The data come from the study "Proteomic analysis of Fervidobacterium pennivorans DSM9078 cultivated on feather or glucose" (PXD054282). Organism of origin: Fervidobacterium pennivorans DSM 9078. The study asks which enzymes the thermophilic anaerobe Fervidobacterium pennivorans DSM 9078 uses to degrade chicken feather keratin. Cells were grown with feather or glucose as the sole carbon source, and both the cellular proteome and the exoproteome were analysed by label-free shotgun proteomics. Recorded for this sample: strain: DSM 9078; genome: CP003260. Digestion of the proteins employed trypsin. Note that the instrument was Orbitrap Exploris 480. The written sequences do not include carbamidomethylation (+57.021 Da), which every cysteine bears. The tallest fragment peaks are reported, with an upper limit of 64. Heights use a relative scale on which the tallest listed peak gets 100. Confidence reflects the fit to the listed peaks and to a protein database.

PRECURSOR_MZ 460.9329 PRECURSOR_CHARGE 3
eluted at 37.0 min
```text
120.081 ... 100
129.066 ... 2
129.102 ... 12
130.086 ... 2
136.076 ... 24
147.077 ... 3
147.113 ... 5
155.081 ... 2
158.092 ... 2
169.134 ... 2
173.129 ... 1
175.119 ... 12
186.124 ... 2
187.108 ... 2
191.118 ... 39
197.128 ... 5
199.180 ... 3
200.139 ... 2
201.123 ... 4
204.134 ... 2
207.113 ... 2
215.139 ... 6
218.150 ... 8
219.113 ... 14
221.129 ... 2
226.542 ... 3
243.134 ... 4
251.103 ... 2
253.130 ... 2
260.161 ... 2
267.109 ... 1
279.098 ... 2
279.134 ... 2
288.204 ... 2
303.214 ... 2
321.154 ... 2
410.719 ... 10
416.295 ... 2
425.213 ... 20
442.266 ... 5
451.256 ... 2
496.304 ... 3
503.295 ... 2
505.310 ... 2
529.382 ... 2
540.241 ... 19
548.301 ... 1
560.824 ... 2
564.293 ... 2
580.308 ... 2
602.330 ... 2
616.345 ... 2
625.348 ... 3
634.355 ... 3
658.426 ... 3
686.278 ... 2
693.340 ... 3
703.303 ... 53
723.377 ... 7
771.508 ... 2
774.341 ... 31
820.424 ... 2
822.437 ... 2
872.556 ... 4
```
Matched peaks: 175.119 [y1]; 303.214 [y2]; 416.295 [y3]; 529.382 [y4]; 658.426 [y5]; 771.508 [y6]; 872.556 [y7]; 505.310 [y8²⁺]; 634.355 [y10²⁺]; 243.134 [b2]; 158.092 [y1-NH3]; 200.139 [y3-NH3²⁺]; 496.304 [y8-H2O²⁺]; 560.824 [y9-H2O²⁺]; 625.348 [y10-H2O²⁺]; 215.139 [a2]
Likeliest peptide: IEEHTLEILKR (confidence 0.90)
Modified residues: none | Elemental formula: C61H105N17O19 | Theoretical neutral mass: 1379.7773 Da | Intensity explained: 11% | Bond coverage: 10 of 10 | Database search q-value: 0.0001 | Source protein: tRNA nucleotidyltransferase/poly(A) polymerase (Ferpe_1431, H9UDA9) | Precursor neutral mass: 1379.777 Da | Order taken from the database: none
Looks chimeric with: FAYDSYR/2 at m/z 461.21, with 219.113 [b2]; 425.213 [y3]; 540.241 [y4]; 703.303 [y5]; 774.341 [y6]